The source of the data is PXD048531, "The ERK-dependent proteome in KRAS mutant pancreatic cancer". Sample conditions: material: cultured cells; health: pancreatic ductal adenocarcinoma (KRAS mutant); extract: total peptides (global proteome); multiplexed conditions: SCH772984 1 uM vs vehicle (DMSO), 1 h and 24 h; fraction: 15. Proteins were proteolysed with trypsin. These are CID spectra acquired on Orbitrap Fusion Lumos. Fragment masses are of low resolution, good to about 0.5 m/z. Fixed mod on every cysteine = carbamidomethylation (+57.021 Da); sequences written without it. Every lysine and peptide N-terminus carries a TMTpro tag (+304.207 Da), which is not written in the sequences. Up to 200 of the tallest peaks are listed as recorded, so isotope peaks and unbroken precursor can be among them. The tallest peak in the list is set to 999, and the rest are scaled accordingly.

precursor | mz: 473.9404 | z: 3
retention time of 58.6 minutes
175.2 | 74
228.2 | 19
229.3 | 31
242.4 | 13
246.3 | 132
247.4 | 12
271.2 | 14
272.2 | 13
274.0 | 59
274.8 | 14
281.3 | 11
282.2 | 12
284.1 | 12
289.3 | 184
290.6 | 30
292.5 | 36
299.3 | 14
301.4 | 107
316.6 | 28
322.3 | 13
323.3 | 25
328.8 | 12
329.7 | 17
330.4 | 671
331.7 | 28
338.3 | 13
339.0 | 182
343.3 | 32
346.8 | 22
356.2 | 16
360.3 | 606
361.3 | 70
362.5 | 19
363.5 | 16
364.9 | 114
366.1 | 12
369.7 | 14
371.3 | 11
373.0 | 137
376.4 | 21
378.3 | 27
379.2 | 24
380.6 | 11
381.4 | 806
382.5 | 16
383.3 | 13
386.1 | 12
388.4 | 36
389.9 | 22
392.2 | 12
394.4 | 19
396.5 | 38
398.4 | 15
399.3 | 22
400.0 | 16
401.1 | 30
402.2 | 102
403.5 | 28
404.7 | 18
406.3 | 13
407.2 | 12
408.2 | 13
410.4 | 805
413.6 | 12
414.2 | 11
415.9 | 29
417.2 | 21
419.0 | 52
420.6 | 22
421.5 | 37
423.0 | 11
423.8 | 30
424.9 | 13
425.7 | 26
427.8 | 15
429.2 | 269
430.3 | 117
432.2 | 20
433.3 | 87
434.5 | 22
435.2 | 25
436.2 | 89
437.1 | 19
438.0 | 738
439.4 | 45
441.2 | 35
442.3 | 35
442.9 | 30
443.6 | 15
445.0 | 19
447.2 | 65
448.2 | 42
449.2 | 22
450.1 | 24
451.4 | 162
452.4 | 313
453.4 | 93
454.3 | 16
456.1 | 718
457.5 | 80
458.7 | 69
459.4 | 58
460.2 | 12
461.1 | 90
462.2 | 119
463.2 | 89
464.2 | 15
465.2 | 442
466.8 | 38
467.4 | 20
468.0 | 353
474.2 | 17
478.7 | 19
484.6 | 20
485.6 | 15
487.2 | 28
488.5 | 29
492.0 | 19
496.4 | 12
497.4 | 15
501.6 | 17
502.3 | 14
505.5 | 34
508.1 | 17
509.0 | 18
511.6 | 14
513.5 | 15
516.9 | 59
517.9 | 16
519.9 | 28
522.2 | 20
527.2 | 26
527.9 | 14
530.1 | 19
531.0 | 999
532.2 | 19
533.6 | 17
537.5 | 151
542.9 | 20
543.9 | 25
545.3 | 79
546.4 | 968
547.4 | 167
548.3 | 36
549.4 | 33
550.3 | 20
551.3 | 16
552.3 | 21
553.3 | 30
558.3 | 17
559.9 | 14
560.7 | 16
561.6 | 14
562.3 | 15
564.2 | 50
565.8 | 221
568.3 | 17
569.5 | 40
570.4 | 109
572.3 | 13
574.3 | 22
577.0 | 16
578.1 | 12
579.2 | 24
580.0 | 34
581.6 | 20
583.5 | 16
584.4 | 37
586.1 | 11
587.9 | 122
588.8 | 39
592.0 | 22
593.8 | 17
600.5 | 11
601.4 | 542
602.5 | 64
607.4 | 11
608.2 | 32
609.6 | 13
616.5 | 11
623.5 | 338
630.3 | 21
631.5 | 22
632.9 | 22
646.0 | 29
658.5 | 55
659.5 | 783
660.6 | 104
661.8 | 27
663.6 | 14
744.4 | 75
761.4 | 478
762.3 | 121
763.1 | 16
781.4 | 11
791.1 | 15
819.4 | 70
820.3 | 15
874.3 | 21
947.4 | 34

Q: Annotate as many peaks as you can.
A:
175.2,y1
246.3,y2
360.3,y3
601.4,y5
301.4,y5++
761.4,y6
381.4,y6++
438.0,y7++
433.3,b2
546.4,b3
659.5,b4
410.4,b5++
531.0,b7++
587.9,b8++
623.5,b9++
468.0,p-H2O+++
361.3,y3 isotope
434.5,b2 isotope
547.4,b3 isotope
602.5,y5 isotope
660.6,b4 isotope
762.3,y6 isotope

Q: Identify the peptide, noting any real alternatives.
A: AGIICQLNAR
Confidence in the match: firm, 99%
Lower-ranked matches: none found

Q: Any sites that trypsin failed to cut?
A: No, none.

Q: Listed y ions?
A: y1, y2, y3, y5, y6 and y7.

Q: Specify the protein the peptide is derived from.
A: DNA replication licensing factor MCM4 (MCM4, P33991), residues 601 to 610.

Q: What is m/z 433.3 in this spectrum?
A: The ion b2 gives the peak at m/z 433.3; it corresponds to the first 2 residues (AG), charge 1+.